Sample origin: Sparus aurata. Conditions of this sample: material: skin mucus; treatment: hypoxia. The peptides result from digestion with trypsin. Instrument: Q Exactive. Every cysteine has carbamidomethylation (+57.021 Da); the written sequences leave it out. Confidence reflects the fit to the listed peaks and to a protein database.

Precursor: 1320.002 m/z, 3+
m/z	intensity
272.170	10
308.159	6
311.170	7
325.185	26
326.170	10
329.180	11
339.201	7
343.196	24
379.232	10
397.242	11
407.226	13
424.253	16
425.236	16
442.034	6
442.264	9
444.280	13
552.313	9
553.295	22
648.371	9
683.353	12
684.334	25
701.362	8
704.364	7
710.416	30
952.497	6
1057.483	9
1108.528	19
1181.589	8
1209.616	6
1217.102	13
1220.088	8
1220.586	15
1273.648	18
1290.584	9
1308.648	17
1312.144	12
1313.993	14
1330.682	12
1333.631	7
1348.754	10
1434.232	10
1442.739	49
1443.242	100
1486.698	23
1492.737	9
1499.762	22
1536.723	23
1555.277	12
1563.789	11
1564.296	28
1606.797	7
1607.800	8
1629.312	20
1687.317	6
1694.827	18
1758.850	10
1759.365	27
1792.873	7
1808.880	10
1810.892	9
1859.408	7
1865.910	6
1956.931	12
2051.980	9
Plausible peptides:
#1 QLTVQMMQNPQILAALQERLDGLNGSPSGYMESLPK (prob. 90%)
Chemical formula: C170H281N47O55S3
Theoretical neutral mass: 3956.9798 Da
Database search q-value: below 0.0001
Protein: Nucleosome assembly protein 1-like 1 (NAP1L1, A0A671YLG1)
Residues: 22-57
Taxon: Sparus aurata
Observed mass: 3956.984 Da
Matched peaks: 1443.242 = y(27) 2+ iso1; 1442.739 = y(27) 2+; 1564.296 = y(29) 2+ iso1; 1759.365 = y(32) 2+ iso1; 325.185 = b(3)-H2O; 684.334 = b(6)-NH3; 343.196 = b(3); 1536.723 = y(15); 1499.762 = y(28) 2+; 553.295 = b(5)-NH3; 1629.312 = y(30) 2+; 1108.528 = y(10); 1694.827 = y(31) 2+; 1273.648 = y(24) 2+; 425.236 = b(4)-NH3; 424.253 = b(4)-H2O; 1313.993 = parent-H2O 3+; 1217.102 = y(23) 2+; 444.280 = y(4); 1555.277 = y(29)-NH3 2+; 683.353 = b(6)-H2O; 1563.789 = y(29) 2+; 329.180 = int(TVQ); 1434.232 = y(27)-NH3 2+; 326.170 = b(3)-NH3; 1758.850 = y(32) 2+; 552.313 = b(5)-H2O; 442.264 = b(4); 1057.483 = b(9)-NH3; 701.362 = b(6); 1181.589 = y(22) 2+; 311.170 = int(TVQ-H2O); 339.201 = int(PQI); 704.364 = y(6)